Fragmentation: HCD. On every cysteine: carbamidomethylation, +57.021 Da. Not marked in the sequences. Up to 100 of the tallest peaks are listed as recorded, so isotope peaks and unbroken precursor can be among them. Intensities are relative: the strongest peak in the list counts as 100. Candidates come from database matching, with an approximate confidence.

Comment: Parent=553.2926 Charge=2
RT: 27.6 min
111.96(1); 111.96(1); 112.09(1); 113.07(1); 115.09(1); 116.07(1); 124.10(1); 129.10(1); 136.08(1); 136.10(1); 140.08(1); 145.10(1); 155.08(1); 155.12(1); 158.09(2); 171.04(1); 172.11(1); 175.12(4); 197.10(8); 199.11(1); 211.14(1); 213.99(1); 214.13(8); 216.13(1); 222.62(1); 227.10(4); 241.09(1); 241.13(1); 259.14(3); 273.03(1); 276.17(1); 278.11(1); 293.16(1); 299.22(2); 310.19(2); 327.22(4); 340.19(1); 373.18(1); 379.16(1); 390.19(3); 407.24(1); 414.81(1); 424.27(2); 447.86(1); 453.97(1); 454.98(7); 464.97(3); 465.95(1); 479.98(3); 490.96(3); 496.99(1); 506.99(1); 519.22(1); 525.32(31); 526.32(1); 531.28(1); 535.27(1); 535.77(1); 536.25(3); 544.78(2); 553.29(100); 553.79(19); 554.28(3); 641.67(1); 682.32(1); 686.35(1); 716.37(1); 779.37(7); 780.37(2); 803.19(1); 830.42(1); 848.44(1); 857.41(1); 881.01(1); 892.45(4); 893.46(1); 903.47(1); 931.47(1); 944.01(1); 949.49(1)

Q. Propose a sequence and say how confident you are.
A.
- GRLPEYNTR 99%

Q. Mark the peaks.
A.
m/z 112.09: Imm-R-NH3
m/z 136.08: Imm-Y
m/z 158.09: y1-NH3
m/z 175.12: y1
m/z 197.10: b2-NH3
m/z 199.11: int. PE-CO
m/z 211.14: int. LP
m/z 214.13: b2
m/z 227.10: int. PE
m/z 259.14: y2-NH3
m/z 276.17: y2
m/z 278.11: int. YN
m/z 299.22: a3
m/z 310.19: b3-NH3
m/z 327.22: b3
m/z 340.19: int. LPE
m/z 373.18: y3-NH3
m/z 379.16: int. YNT
m/z 390.19: y6(2+)
m/z 407.24: b4-NH3
m/z 424.27: b4
m/z 535.27: y4-H2O
m/z 536.25: y4-NH3
m/z 544.78: parent-NH3(2+)
m/z 553.29: parent(2+)
m/z 553.79: parent(2+) iso1
m/z 682.32: y5
m/z 716.37: b6
m/z 779.37: y6
m/z 780.37: y6 iso1
m/z 830.42: b7
m/z 892.45: y7
m/z 903.47: a8
m/z 931.47: b8

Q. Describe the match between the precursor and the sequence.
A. Expected m/z 553.2911; deviation +2.7 ppm.